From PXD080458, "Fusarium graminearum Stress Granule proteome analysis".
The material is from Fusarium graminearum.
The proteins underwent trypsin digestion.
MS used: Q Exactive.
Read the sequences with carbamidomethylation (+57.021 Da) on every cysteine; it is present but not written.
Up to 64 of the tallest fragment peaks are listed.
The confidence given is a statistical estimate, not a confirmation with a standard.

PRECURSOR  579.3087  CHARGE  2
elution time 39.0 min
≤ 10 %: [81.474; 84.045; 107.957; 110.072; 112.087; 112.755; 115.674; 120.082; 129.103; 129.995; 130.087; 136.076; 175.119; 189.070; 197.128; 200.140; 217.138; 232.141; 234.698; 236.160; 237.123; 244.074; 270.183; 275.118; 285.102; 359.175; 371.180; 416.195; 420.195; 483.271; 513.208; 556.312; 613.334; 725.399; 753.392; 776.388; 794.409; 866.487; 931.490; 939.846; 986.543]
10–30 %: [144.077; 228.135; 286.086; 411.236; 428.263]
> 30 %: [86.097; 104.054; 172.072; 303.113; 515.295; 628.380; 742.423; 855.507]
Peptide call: NGMINISPVGR
How sure: confident, 99%
Modified residues: none
Chemical formula: C48H84N16O15S
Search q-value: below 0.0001
Observed mass: 1156.603 Da
Residues the ladder does not order: N1-G2, P8-V9
Fragment annotation:
175.119 → y1
232.141 → y2
428.263 → y4
515.295 → y5
628.380 → y6
742.423 → y7
855.507 → y8
986.543 → y9
172.072 → b2
303.113 → b3
416.195 → b4
411.236 → y4-NH3
725.399 → y7-NH3
285.102 → b3-H2O
286.086 → b3-NH3
144.077 → a2
275.118 → a3
189.070 → int GM
197.128 → int PV
200.140 → int IN-CO
228.135 → int IN
359.175 → int MIN
86.097 → immonium L/I
104.054 → immonium M
112.087 → immonium R-NH3